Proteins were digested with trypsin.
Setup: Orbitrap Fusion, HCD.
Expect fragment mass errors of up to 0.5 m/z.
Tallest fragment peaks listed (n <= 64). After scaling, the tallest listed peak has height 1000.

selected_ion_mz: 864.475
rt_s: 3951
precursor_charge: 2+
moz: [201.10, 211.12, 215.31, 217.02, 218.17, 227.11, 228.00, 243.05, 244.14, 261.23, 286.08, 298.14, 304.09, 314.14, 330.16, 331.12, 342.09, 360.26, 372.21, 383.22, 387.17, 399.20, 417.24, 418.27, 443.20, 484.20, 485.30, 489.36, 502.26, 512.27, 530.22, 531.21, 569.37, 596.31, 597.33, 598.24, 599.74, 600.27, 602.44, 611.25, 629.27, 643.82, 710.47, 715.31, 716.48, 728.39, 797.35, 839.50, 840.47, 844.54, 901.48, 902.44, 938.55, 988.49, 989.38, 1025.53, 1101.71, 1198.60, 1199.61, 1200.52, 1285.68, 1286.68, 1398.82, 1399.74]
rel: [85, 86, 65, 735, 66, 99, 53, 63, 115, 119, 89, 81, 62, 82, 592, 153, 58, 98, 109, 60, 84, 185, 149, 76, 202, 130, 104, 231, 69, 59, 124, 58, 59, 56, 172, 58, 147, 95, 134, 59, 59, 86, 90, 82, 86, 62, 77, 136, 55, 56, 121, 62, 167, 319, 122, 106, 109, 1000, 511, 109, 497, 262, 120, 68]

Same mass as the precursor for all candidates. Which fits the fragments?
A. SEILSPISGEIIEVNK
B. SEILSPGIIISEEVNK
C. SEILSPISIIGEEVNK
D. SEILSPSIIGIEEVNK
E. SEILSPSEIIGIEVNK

It is A, SEILSPISGEIIEVNK.

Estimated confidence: 99%
Peak identities:
261.23  y2 +NK
360.26  y3 +V
489.36  y4 +E
602.44  y5 +I
715.31  y6 +I
844.54  y7 +E
901.48  y8 +G
988.49  y9 +S
1101.71  y10 +I
1198.60  y11 +P
599.74  y11++
1285.68  y12 +S
643.82  y12++
1398.82  y13 +L
217.02  b2 +SE
330.16  b3 +I
443.20  b4 +L
530.22  b5 +S
243.05  y2-H2O
244.14  y2-NH3
512.27  b5-H2O
502.26  a5
531.21  b5 iso1
902.44  y8 iso1
989.38  y9 iso1
1199.61  y11 iso1
1286.68  y12 iso1
1399.74  y13 iso1